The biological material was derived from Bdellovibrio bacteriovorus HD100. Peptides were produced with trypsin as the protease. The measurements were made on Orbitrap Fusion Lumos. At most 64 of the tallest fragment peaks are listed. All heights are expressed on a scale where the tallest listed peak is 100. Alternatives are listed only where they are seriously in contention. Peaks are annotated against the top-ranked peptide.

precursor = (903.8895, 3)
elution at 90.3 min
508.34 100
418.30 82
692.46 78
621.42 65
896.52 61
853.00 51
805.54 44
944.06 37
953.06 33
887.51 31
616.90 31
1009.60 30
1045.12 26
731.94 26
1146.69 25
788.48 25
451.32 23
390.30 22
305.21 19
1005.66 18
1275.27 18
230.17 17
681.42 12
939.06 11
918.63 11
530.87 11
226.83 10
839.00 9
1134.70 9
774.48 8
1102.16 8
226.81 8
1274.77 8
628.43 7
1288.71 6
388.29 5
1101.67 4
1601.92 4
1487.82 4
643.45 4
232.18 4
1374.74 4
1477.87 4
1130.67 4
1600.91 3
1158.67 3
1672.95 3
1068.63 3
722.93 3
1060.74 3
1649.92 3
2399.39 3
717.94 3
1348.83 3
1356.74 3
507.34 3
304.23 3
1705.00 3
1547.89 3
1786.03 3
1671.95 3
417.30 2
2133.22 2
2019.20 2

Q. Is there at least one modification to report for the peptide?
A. Yes; a TMTpro tag on the N-terminus, a TMTpro tag on K4 and a TMTpro tag on K17.

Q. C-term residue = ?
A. Lysine, i.e. K.

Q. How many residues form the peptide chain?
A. Its length is 17 residues.

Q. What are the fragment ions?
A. {"y1 +K[TMTpro]": 451.32, "y2 +G": 508.34, "y3 +L": 621.42, "y4 +A": 692.46, "y5 +L": 805.54, "y6 +L": 918.63, "y7 +S": 1005.66, "y8 +E": 1134.70, "y10 +TL": 1348.83, "y11 +E": 1477.87, "y13 +GD": 1649.92, "y16(2+) +PLK[TMTpro]": 1146.69, "b1 +[TMTpro]-L": 418.30, "b3 +PL": 628.43, "b4 +K[TMTpro]": 1060.74, "b4(2+)": 530.87, "b6(2+) +GD": 616.90, "b7(2+) +E": 681.42, "b8(2+) +T": 731.94, "b9(2+) +L": 788.48, "b10 +E": 1705.00, "b10(2+)": 853.00, "b11(2+) +S": 896.52, "b12(2+) +L": 953.06, "b13(2+) +L": 1009.60, "b14(2+) +A": 1045.12, "b15(2+) +L": 1101.67, "b8-18(2+)": 722.93, "b11-18(2+)": 887.51, "b12-18(2+)": 944.06, "a1": 390.30, "int PLK[TMTpro]": 643.45, "whole tag": 305.21, "b15(2+) iso1": 1102.16}

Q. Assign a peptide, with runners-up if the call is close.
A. [TMTpro]-LPLK[TMTpro]GDETLESLLALGK[TMTpro] (secure, 99%)